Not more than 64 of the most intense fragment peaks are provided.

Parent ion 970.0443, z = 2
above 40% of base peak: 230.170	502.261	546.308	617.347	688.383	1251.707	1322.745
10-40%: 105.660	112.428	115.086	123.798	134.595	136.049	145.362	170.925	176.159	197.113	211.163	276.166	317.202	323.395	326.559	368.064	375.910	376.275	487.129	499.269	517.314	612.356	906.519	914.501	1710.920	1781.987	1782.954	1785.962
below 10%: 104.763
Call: [TMT6plex]-STQAAPQVVLNVPETR, fairly confident
Mods: a TMT 6/10/11-plex tag on the N-terminus | Formula: C81[13C]4H144N23[15N]O27 | Calculated mass: 1938.0737 Da | Precursor mass error: +0.2 ppm | Bonds covered: 6 of 15 | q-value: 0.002 | Source protein: Mitochondrial-processing peptidase subunit beta (PMPCB, A0A8C0SQP4) | Species: Canis lupus | Measured neutral mass: 1938.074 Da
Assignments:
230.170 tag ion
276.166 y2
317.202 b1
502.261 y4
546.308 b3
617.347 b4
688.383 b5
1251.707 y11
1322.745 y12

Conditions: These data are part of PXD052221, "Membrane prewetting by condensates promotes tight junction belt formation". The sample was taken from Canis lupus familiaris. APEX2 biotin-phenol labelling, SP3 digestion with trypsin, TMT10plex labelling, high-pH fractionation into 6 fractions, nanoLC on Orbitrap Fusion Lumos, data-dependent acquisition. Sample conditions: strain: MDCK-II. Proteins were digested with trypsin. MS used: Orbitrap Fusion Lumos.